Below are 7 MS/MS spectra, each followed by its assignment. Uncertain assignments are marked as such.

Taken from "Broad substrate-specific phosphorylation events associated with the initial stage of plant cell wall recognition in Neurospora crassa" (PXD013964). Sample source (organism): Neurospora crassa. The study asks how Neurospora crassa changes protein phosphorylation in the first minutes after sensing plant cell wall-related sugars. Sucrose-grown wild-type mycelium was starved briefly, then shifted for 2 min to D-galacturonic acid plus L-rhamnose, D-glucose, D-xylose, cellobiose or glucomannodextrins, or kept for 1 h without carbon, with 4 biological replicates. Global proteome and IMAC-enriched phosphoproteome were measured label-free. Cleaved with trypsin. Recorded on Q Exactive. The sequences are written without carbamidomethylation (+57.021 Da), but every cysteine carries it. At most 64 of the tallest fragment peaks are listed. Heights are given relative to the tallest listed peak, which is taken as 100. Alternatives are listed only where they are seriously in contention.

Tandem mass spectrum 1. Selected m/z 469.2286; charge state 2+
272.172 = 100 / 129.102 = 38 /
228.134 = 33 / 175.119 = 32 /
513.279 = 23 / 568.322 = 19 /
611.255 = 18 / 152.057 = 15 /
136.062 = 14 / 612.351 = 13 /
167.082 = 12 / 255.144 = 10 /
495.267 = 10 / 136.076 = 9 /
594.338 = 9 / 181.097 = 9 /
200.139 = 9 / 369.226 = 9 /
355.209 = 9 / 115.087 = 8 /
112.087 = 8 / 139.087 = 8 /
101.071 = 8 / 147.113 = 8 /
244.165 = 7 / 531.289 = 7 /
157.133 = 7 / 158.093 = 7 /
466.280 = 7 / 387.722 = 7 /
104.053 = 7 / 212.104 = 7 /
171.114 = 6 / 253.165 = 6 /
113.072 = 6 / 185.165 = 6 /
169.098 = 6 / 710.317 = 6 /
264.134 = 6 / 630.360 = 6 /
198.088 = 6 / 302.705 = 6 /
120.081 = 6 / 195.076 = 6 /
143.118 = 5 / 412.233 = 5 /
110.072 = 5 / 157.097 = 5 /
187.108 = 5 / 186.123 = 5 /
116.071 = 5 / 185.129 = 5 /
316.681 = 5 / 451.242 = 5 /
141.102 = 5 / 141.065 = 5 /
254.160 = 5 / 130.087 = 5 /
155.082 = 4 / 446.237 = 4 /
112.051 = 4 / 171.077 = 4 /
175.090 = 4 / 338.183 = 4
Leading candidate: GGIVGTT[+79.9663]PR - 0.75
Marked peaks: 175.12 -> y1, 272.17 -> y2, 611.26 -> y5, 710.32 -> y6, 228.13 -> b3, 158.09 -> y1-NH3, 254.16 -> y2-H2O, 255.14 -> y2-NH3, 355.21 -> y3-H3PO4, 513.28 -> y5-H3PO4, 612.35 -> y6-H3PO4, 200.14 -> a3, 112.09 -> Imm-R-NH3

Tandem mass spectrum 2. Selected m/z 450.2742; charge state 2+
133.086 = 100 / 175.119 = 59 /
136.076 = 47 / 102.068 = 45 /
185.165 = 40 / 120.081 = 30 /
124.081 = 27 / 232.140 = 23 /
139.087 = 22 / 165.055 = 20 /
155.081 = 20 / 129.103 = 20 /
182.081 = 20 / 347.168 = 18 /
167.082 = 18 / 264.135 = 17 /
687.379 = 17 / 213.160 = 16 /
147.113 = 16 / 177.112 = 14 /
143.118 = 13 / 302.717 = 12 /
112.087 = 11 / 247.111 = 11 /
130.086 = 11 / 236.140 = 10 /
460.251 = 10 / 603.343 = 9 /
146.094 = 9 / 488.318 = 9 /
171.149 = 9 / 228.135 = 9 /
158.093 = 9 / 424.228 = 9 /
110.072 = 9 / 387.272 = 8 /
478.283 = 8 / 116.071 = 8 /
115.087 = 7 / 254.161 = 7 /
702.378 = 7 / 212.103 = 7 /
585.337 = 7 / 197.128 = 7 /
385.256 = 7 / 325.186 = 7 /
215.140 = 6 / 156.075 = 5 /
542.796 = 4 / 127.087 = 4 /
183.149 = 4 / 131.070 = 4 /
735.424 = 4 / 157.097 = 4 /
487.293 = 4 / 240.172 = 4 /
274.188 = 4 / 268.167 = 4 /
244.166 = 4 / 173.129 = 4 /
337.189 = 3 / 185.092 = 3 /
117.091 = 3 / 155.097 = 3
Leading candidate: LVPKM[+15.9949]APK - 0.45
Marked peaks: 147.11 -> y1, 244.17 -> y2, 213.16 -> b2, 129.10 -> y1-H2O, 130.09 -> y1-NH3, 735.42 -> b7-H2O, 185.17 -> a2

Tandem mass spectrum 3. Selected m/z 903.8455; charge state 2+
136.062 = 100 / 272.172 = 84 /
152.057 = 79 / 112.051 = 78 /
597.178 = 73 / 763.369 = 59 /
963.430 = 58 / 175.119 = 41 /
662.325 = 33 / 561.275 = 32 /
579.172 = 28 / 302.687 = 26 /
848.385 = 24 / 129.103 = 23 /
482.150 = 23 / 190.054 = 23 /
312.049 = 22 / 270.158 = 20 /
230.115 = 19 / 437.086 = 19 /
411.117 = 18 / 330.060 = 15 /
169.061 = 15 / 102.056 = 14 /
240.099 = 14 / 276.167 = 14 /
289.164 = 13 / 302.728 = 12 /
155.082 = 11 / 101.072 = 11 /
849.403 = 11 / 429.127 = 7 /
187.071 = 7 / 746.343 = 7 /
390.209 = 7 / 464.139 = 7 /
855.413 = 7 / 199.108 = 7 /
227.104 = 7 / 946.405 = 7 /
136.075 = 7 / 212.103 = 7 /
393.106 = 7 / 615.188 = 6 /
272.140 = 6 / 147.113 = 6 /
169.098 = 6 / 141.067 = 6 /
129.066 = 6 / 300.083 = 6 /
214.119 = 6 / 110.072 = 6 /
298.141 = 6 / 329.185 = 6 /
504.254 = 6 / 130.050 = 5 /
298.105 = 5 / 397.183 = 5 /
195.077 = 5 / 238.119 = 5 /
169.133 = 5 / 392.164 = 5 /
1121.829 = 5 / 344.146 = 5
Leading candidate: no confident match

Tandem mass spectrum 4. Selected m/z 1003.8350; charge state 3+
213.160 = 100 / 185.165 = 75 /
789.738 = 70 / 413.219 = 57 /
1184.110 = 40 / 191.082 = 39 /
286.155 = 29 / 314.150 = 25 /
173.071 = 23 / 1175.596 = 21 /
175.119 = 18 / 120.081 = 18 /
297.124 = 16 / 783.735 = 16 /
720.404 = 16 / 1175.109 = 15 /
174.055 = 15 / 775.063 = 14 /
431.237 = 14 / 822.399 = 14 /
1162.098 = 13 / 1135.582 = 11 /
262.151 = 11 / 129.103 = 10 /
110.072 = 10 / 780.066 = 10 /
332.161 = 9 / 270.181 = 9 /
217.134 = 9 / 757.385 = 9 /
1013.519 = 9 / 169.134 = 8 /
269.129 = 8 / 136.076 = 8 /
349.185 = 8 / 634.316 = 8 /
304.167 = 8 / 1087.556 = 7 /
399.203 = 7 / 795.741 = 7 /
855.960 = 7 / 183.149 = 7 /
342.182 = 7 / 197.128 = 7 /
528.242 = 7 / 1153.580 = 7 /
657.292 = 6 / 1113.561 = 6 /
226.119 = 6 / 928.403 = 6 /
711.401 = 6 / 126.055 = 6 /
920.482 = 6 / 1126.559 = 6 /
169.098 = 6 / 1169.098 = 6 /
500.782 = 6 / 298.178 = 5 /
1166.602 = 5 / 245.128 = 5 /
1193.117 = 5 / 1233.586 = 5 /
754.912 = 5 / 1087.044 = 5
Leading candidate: unknown

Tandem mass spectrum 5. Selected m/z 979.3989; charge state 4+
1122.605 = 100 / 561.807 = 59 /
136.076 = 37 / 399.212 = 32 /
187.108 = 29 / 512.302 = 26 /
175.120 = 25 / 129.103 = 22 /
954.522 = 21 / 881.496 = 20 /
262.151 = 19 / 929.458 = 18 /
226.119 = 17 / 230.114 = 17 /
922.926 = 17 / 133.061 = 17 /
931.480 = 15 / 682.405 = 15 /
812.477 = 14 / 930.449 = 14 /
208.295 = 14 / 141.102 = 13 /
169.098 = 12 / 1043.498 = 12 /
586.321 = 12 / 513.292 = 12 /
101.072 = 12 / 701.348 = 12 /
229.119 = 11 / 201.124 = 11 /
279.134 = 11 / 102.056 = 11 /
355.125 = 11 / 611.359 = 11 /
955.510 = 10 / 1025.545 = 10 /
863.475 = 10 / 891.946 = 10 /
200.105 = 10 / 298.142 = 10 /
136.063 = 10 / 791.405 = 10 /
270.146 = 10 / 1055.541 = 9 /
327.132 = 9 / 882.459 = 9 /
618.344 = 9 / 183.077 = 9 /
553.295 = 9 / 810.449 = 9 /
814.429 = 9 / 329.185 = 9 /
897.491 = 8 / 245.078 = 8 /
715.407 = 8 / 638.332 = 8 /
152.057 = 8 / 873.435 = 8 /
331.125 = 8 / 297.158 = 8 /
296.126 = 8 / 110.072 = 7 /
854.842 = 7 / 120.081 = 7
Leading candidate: no peptide assigned

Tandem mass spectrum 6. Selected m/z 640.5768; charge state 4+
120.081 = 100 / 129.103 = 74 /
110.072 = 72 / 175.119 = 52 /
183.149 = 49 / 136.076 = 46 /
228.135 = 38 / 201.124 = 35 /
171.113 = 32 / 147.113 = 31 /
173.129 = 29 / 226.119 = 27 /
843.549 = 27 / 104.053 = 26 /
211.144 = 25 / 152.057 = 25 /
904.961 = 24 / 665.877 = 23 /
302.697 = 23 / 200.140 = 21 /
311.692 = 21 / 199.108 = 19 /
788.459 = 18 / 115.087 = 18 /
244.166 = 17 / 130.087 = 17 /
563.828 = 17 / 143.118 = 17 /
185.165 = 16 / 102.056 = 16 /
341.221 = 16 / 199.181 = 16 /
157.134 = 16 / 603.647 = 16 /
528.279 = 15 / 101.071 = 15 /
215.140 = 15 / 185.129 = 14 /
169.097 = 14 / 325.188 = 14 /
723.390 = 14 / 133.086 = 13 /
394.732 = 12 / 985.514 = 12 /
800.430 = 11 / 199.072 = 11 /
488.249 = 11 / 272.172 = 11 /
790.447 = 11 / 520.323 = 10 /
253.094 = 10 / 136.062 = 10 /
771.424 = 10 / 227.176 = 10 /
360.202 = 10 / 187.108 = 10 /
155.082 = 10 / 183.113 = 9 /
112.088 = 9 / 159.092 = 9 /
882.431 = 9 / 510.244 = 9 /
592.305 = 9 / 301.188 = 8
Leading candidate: none found

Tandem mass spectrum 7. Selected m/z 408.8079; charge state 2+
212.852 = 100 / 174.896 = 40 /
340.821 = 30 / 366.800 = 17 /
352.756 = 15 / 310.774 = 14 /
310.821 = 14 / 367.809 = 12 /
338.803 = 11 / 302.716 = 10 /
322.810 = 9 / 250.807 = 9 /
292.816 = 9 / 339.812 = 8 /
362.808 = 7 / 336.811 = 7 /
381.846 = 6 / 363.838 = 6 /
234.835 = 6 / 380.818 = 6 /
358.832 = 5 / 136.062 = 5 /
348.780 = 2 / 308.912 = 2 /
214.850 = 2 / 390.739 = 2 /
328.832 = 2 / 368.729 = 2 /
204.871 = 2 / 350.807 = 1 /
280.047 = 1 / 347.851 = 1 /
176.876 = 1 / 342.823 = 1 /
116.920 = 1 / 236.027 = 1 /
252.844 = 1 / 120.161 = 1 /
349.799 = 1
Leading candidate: no confident match